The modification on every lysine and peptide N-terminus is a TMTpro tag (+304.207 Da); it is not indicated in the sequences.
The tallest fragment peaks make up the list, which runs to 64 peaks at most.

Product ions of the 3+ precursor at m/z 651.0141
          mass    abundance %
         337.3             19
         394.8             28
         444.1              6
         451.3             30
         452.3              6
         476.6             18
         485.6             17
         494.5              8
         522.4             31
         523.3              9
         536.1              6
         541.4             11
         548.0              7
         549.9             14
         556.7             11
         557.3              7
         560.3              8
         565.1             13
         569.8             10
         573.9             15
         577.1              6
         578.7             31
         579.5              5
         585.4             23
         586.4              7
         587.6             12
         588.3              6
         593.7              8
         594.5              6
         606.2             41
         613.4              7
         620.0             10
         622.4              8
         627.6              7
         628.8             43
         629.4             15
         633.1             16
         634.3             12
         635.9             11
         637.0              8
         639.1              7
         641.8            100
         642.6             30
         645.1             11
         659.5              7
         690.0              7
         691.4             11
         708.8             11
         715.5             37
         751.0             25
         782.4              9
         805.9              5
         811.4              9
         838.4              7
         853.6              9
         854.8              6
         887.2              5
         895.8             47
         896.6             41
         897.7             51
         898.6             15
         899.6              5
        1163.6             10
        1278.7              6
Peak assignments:
451.3	y1 +K
522.4	y2 +A
782.4	y4 +EM
853.6	y5 +A
1163.6	y7 +YF
1278.7	y8 +D
337.3	b3^2+ +RPD
394.8	b4^2+ +D
476.6	b5^2+ +Y
549.9	b6^2+ +F
585.4	b7^2+ +A
715.5	b9^2+ +EM
751.0	b10^2+ +A
645.1	prec-18^3+
452.3	y1 isotope
523.3	y2 isotope
Top candidate: RPDDYFAEMAK
ID confidence: 98%
Other possibilities: -
Mass error: +2.0 ppm
Bond coverage: 7 of 10
Protein: Probable rRNA-processing protein EBP2 homolog (CG1542, Q9V9Z9)
Observed mass: 1950.020 Da
Stretches of unproven order: R1-D3, E8-M9

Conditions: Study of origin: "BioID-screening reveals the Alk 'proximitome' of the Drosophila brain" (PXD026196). The material is from Drosophila melanogaster. Experimental condition: material: larval brain; extract: streptavidin pull-down of biotinylated proteins. The digesting enzyme was trypsin. The peptide ions were fragmented by CID; the mass spectrometer was Orbitrap Fusion Lumos. Fragment masses are of low resolution, good to about 0.5 m/z.